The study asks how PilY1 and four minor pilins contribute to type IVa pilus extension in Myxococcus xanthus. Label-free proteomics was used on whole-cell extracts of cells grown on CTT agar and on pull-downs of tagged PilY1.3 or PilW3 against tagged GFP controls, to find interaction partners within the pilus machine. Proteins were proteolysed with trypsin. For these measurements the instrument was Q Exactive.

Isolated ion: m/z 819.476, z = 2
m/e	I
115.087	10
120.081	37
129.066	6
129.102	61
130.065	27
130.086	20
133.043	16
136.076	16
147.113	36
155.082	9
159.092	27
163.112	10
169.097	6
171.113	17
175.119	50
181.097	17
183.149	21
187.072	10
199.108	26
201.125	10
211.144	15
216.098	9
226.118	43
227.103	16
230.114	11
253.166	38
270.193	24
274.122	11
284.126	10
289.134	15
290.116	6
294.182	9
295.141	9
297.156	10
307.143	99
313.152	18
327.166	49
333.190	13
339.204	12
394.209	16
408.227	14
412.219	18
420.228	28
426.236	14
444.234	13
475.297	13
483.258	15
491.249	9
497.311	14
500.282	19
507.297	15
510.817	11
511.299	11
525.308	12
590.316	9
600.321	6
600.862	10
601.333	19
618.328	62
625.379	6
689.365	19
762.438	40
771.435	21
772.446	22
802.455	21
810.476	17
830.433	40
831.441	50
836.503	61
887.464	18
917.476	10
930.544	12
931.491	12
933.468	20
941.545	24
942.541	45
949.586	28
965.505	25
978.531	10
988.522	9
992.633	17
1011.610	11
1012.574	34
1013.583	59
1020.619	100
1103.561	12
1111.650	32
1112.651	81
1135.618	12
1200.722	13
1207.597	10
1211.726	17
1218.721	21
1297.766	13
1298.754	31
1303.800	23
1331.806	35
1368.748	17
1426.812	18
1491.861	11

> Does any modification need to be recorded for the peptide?
Yes, the peptide bears carbamidomethylation on C14.

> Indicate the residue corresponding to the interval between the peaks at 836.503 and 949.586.
The residue mass of leucine or isoleucine (L/I) is 113.084, which matches the gap of 113.083.

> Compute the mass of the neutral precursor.
Taking the proton mass 1.00728 off the m/z and then multiplying by 2 gives 1636.937 Da.

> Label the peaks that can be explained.
- 147.113: y(1)
- 307.143: y(2)
- 420.228: y(3)
- 618.328: y(5)
- 689.365: y(6)
- 802.455: y(7)
- 917.476: y(8)
- 988.522: y(9)
- 1368.748: y(13)
- 270.193: b(2)
- 836.503: b(8)
- 949.586: b(9)
- 475.297: b(9)^2
- 1020.619: b(10)
- 510.817: b(10)^2
- 1218.721: b(12)
- 1331.806: b(13)
- 129.102: y(1)-H2O
- 130.086: y(1)-NH3
- 289.134: y(2)-H2O
- 290.116: y(2)-NH3
- 600.321: y(5)-H2O
- 253.166: b(2)-NH3
- 1200.722: b(12)-H2O
- 600.862: b(12)-H2O^2
- 992.633: a(10)
- 810.476: prec-H2O^2
- 133.043: Imm-C(cam)

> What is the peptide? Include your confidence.
LRPGILADIAPTLC[+57.0215]K (confidence 99%)